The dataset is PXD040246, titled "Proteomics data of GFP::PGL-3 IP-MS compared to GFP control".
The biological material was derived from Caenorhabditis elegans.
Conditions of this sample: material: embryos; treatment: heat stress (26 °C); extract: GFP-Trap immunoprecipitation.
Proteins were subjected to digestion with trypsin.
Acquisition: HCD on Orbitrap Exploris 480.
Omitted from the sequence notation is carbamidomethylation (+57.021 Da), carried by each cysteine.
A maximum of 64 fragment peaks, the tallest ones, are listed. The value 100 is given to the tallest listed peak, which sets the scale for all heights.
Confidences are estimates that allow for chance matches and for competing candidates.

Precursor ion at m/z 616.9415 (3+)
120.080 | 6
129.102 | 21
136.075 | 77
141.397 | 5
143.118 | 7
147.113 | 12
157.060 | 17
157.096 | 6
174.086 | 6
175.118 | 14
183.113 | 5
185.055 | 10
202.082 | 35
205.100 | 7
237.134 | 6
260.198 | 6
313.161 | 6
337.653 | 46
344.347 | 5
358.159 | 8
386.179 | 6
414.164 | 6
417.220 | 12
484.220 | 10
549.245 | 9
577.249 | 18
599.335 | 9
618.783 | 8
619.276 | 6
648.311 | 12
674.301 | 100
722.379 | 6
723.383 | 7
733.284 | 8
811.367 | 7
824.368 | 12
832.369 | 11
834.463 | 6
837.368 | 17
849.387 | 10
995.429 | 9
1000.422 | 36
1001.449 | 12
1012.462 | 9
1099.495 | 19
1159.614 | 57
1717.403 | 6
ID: SNYTFHVYYPCQNR - very high
Calculated mass: 1847.8050 Da; Error: -1.2 ppm; Bonds covered: 9 of 13; Measured neutral mass: 1847.803 Da
Assigned peaks:
- 120.080: imm F
- 136.075: imm Y
- 174.086: a2
- 175.118: y1
- 185.055: b2-NH3
- 202.082: b2
- 237.134: int. HV
- 337.653: y5^2
- 386.179: int. TFH
- 417.220: y3
- 549.245: int. YTFH
- 577.249: y4
- 618.783: y9^2
- 674.301: y5
- 733.284: b6-NH3
- 824.368: y12^2
- 832.369: b7-NH3
- 837.368: y6
- 849.387: b7
- 995.429: b8-NH3
- 1000.422: y7
- 1099.495: y8